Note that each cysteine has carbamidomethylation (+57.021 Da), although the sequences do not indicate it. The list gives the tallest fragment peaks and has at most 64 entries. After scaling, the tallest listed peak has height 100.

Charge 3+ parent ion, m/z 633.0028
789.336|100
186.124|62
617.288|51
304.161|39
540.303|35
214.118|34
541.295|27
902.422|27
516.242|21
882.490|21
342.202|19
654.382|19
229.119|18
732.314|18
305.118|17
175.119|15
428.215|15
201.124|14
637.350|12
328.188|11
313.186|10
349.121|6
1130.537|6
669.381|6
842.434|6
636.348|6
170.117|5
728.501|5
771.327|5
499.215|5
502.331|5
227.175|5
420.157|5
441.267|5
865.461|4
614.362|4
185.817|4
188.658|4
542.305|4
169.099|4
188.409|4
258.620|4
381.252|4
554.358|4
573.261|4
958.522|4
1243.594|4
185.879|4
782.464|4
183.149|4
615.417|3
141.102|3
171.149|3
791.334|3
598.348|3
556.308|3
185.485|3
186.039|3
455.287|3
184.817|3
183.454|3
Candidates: {"NVVDILLDLLGDTPDER": "99%"}
PTMs: none | Bond coverage: 14 of 16 | Organism: Psylliodes chrysocephalus | Precursor neutral mass: 1895.987 Da
Fragment ions: y1 175.119; a2 186.124; int(DI-CO) 201.124; b2 214.118; int(IL) 227.175; int(DI) 229.119; y4 2+ 258.620; y2 304.161; b3 313.186; int(VDI) 328.188; int(DIL) 342.202; b4 428.215; int(VDIL) 441.267; int(DILL) 455.287; y4-NH3 499.215; y4 516.242; b5 541.295; y5 617.288; b6-NH3 637.350; b6 654.382; y6 732.314; y7-H2O 771.327; y7 789.336; y15 2+ 842.434; b8-NH3 865.461; b8 882.490; y8 902.422; y10 1130.537

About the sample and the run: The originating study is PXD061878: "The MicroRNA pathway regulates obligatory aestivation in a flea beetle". The sample originates from Psylliodes chrysocephalus. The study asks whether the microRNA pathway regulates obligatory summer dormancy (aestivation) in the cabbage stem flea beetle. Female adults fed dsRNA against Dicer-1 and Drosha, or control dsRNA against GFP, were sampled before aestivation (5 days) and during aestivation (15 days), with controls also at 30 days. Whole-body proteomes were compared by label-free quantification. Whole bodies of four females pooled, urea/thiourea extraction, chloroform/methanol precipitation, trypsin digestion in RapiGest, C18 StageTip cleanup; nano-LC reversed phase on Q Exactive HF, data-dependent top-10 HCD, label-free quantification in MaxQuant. Sample details: material: whole body, adult females (pool of 4). Digested with trypsin. The spectra were recorded with HCD fragmentation.